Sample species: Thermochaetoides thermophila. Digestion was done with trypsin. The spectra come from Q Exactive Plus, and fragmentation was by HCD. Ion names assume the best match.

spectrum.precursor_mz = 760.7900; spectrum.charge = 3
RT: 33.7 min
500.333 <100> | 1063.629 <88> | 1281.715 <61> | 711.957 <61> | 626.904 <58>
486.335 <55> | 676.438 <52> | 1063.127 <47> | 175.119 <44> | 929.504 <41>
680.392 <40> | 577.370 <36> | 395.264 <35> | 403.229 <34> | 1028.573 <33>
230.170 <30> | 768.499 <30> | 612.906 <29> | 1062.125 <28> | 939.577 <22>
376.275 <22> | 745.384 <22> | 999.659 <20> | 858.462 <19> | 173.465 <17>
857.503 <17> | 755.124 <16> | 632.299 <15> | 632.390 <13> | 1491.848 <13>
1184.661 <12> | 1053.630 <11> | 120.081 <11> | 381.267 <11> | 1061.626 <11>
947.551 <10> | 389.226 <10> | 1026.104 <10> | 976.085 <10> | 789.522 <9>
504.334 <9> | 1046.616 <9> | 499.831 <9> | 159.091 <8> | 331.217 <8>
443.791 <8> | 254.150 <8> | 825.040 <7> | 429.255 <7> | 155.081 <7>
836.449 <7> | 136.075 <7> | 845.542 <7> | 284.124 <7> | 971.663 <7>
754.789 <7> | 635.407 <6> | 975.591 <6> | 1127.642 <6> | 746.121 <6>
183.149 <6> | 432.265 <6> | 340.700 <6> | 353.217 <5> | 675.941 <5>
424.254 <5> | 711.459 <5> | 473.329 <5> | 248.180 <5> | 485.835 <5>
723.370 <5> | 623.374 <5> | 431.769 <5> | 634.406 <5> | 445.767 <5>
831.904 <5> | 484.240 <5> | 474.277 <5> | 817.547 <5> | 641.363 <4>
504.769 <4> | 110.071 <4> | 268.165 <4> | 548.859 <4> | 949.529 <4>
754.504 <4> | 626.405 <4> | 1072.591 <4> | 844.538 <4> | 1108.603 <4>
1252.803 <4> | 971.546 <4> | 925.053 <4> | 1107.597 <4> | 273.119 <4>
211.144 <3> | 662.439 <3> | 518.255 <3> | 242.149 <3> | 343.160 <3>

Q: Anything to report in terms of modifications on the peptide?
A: Yes, it bears a TMT 6/10/11-plex tag on the N-terminus and a TMT 6/10/11-plex tag on K3.

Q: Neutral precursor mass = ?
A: Computed: 2279.348 Da. Method: (m/z − 1.00728) × 3.

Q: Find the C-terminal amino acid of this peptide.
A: Arginine [R].

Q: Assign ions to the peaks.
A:
| m/z | ion |
|---|---|
| 175.119 | y1 |
| 403.229 | y3 |
| 518.255 | y4 |
| 632.299 | y5 |
| 745.384 | y6 |
| 858.462 | y7 |
| 929.504 | y8 |
| 1028.573 | y9 |
| 1127.642 | y10 |
| 1184.661 | y11 |
| 1281.715 | y12 |
| 641.363 | y12 2+ |
| 1491.848 | y14 |
| 925.053 | y15 2+ |
| 331.217 | b1 |
| 432.265 | b2 |
| 789.522 | b3 |
| 395.264 | b3 2+ |
| 443.791 | b4 2+ |
| 999.659 | b5 |
| 500.333 | b5 2+ |
| 548.859 | b6 2+ |
| 577.370 | b7 2+ |
| 1252.803 | b8 |
| 626.904 | b8 2+ |
| 676.438 | b9 2+ |
| 711.957 | b10 2+ |
| 768.499 | b11 2+ |
| 825.040 | b12 2+ |
| 939.577 | b14 2+ |
| 1053.630 | b16 2+ |
| 273.119 | y2-NH3 |
| 971.663 | a5 |
| 754.789 | precursor-H2O 3+ |
| 755.124 | precursor-NH3 3+ |
| 155.081 | PG internal |
| 183.149 | PL-CO internal |
| 211.144 | PL internal |
| 254.150 | PGV internal |
| 268.165 | LPG internal |
| 343.160 | LND internal |
| 353.217 | PGVV internal |
| 424.254 | PGVVA internal |
| 230.170 | tag ion |

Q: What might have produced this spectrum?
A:
1. (+229.16)-TTK(+229.16)PLPGVVALLNDLDR: confident, 99%

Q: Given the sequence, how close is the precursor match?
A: Theoretical m/z = 760.7946, thus error = -6.0 ppm.